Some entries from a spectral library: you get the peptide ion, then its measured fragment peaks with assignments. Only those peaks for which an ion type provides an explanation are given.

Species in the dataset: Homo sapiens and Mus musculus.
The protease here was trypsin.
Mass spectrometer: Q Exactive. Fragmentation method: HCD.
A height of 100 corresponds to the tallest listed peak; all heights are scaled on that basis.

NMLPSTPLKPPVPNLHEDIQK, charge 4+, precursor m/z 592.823
101.071 (11%) <Imm-Q>
104.053 (12%) <Imm-M>
110.071 (20%) <Imm-H>
129.102 (70%) <y1-H2O>
130.086 (18%) <y1-NH3>
147.113 (30%) <y1>
157.097 (15%) <internal-PS-CO>
167.081 (27%) <internal-PS-H2O>
183.149 (29%) <internal-LP-CO>
185.092 (23%) <internal-PS>
201.123 (22%) <internal-DI-CO>
211.144 (25%) <internal-LP>
218.096 (100%) <a2>
229.064 (18%) <b2-NH3>
229.118 (10%) <internal-DI>
246.090 (78%) <b2>
258.144 (10%) <y2-NH3>
268.129 (47%) <internal-PST-H2O>
286.139 (17%) <internal-PST>
294.181 (20%) <internal-PPV>
339.239 (38%) <internal-PLK>
342.147 (11%) <b3-NH3>
359.173 (47%) <b3>
388.254 (11%) <y3>
462.918 (18%) <y12+++>
503.284 (11%) <y4>
547.286 (51%) <y9++>
670.705 (34%) <y18+++>
693.872 (96%) <y12++>
757.919 (16%) <y13++>
769.388 (14%) <y6>
862.989 (27%) <y15++>
1093.564 (42%) <y9>
1386.735 (36%) <y12>
Estimated probability: 99%

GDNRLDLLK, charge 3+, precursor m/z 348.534
129.102 (96%) <y1-H2O>
130.086 (73%) <y1-NH3>
145.061 (18%) <a2>
147.113 (100%) <y1>
173.056 (18%) <b2>
260.197 (26%) <y2>
373.281 (14%) <y3>
443.201 (10%) <b4>
488.313 (9%) <y4>
Estimated probability: 99%

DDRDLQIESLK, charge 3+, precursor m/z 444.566
101.071 (29%) <Imm-Q>
102.055 (20%) <Imm-E>
129.102 (58%) <y1-H2O>
130.086 (43%) <y1-NH3>
147.113 (85%) <y1>
251.598 (22%) <b4++>
260.197 (36%) <y2>
312.154 (24%) <internal-IES-H2O>
330.166 (20%) <internal-IES>
347.229 (59%) <y3>
387.162 (18%) <b3>
458.263 (31%) <y4-H2O>
476.272 (57%) <y4>
502.190 (100%) <b4>
587.278 (18%) <a5>
589.362 (55%) <y5>
615.274 (56%) <b5>
700.390 (28%) <y6-NH3>
743.333 (42%) <b6>
Estimated probability: 99%